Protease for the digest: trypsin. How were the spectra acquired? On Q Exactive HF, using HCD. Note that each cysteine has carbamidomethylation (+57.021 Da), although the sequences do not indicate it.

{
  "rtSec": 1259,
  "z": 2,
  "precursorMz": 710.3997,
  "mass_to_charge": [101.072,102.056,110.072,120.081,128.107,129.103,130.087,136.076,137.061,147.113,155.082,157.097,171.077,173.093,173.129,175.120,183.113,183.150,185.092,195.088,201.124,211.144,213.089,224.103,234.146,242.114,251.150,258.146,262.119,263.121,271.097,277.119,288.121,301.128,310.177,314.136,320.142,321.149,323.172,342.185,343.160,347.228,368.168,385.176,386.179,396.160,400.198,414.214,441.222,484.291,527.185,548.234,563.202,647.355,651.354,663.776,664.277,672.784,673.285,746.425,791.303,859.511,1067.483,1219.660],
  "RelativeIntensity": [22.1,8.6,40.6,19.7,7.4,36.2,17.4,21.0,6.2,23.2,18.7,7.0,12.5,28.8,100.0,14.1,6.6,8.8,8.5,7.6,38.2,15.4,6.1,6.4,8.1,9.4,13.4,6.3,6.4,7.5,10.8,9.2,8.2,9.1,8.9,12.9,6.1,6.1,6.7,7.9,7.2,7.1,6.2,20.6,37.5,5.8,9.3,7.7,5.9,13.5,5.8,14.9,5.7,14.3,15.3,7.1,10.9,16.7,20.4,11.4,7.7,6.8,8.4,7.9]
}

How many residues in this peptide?
13 residues long.

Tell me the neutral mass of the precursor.
Neutral mass = 2 × (m/z − 1.00728) = 1418.785 Da.

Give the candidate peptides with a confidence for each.
TVTSATIVYHLSK
Reliability: very strong

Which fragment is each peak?
173.13 a2, 110.07 immonium H, 201.12 b2, 129.10 y1-H2O, 147.11 y1, 136.08 immonium Y, 130.09 y1-NH3, 651.35 y12-NH3^2, 647.36 y5, 484.29 y4, 746.43 y6, 400.20 int. VYH, 234.15 y2, 1219.66 y11, 414.21 int. YHL, 347.23 y3, 859.51 y7, 183.11 b2-H2O

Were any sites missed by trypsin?
Count: 0.

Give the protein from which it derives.
ATP-dependent helicase NAM7 (NAM7, P30771), residues 437 to 449.

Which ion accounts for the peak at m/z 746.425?
The m/z 746.425 peak is y6, meaning the last 6 residues (VYHLSK), charge 1+.

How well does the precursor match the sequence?
Error in ppm: +5.6 (calculated m/z 710.3957).